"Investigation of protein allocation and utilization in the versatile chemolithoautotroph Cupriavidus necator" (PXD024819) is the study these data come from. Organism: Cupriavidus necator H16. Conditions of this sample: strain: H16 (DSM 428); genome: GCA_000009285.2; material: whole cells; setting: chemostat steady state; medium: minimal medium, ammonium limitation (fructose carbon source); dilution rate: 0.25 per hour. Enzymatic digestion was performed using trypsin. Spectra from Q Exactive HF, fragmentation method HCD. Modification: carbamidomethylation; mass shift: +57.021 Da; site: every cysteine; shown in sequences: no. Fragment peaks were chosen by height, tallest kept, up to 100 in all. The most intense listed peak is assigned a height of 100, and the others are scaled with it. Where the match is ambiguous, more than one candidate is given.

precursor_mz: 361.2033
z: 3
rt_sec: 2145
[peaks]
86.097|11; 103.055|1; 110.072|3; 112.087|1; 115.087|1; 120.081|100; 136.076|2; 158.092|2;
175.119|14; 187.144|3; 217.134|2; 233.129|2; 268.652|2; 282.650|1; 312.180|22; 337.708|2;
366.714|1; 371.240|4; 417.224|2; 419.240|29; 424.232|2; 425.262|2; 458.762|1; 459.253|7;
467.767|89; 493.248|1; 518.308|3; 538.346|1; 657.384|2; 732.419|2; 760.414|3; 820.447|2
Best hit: FPYRFPVR, confident
Modified residues: none | Chemical formula: C54H76N14O10 | Bonds covered: 6 of 7 | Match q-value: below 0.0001 | Protein match: NAD-reducing hydrogenase HoxS subunit gamma (hoxU, P22318) | Taxon: Cupriavidus necator
Peak annotations: immonium R-NH3 = 112.087; immonium F = 120.081; immonium Y = 136.076; y1-NH3 = 158.092; y1 = 175.119; a2 = 217.134; b4 2+ = 282.650; y7 3+ = 312.180; y5 2+ = 337.708; y3 = 371.240; PYR internal = 417.224; y6 2+ = 419.240; y7-NH3 2+ = 459.253; y7 2+ = 467.767; y4 = 518.308; y5-NH3 = 657.384; PYRFPV internal = 760.414; y6-NH3 = 820.447